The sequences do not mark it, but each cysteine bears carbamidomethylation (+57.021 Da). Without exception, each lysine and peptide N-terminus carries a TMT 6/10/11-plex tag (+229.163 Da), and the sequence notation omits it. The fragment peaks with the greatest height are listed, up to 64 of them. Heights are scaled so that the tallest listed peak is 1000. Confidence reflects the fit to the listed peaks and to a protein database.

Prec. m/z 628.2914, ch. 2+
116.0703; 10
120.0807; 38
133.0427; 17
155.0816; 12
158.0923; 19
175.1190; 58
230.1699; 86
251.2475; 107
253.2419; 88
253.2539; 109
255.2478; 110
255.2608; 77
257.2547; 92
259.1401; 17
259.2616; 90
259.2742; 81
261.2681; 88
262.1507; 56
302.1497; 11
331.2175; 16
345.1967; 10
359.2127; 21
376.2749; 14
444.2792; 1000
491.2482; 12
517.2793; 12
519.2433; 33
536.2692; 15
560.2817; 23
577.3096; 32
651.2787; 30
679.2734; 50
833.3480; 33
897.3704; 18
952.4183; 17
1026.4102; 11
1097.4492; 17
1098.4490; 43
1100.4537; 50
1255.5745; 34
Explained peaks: 175.1190 is y1+, 577.3096 is y5+, 897.3704 is y7+, 359.2127 is b1+, 519.2433 is b2+, 679.2734 is b3+, 833.3480 is b5+, 158.0923 is y1-NH3+, 259.1401 is y2-NH3+, 560.2817 is y5-NH3+, 331.2175 is a1+, 491.2482 is a2+, 651.2787 is a3+, 1255.5745 is p+, 120.0807 is F immonium, 133.0427 is C(cam) immonium, 230.1699 is cleaved tag
Interpretation: ECCPGFTR
Estimated probability: 99%
Other candidates: none in contention
Mods: only the fixed ones
Molecular formula: C49[13C]4H83N14[15N]O16S2
Calculated monoisotopic mass: 1254.5688 Da
Cleavages seen: 5 of 7
Source protein: Transforming growth factor-beta-induced protein (MGAL_10B071309, A0A8B6C1U1)
Protein's organism: Mytilus galloprovincialis
Measured neutral mass: 1254.568 Da

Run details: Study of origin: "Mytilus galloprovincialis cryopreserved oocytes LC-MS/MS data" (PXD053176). Organism(s): Mytilus galloprovincialis. Sample details: material: oocytes; multiplexed conditions: seawater control, DMSO 1.5 M, ethylene glycol 1.5 M, each cryoprotectant with flash freezing or monitored slow freezing; fraction: 3. enzyme=trypsin. Data were collected on LTQ Orbitrap Elite.